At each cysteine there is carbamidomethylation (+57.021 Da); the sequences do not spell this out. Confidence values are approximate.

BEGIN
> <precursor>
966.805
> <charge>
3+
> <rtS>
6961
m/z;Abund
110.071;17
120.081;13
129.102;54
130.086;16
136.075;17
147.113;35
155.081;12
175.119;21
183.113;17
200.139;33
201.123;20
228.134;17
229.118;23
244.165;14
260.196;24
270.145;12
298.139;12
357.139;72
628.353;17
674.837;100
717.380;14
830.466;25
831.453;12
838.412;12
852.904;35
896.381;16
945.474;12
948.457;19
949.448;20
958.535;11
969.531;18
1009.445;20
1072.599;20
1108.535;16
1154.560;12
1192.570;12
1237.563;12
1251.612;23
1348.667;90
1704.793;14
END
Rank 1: LDSAEDQHLVEMEDTLNKLQEAEIK, 0.90
Modified residues: none
Molecular formula: C122H200N32O47S
Bonds covered: 10 of 24
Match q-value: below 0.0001
From protein: CAP-Gly domain-containing linker protein 1 (Clip1, Q922J3)
Residues: 670-694
Measured neutral mass: 2897.393 Da
Explained peaks: 147.113 = y1, 260.196 = y2, 717.380 = y6, 830.466 = y7, 1072.599 = y9, 945.474 = y16++, 229.118 = b2, 896.381 = b8, 1009.445 = b9, 1108.535 = b10, 1237.563 = b11, 129.102 = y1-H2O, 130.086 = y1-NH3, 298.139 = b3-H2O, 201.123 = a2, 110.071 = immonium H

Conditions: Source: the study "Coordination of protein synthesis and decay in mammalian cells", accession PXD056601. The sample is from Mus musculus. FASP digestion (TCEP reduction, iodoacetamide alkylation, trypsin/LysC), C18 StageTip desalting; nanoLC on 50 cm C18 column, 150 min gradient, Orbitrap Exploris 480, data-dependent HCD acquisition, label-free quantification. The digest was prepared with trypsin. Instrument: Orbitrap Exploris 480 (fragmentation by HCD).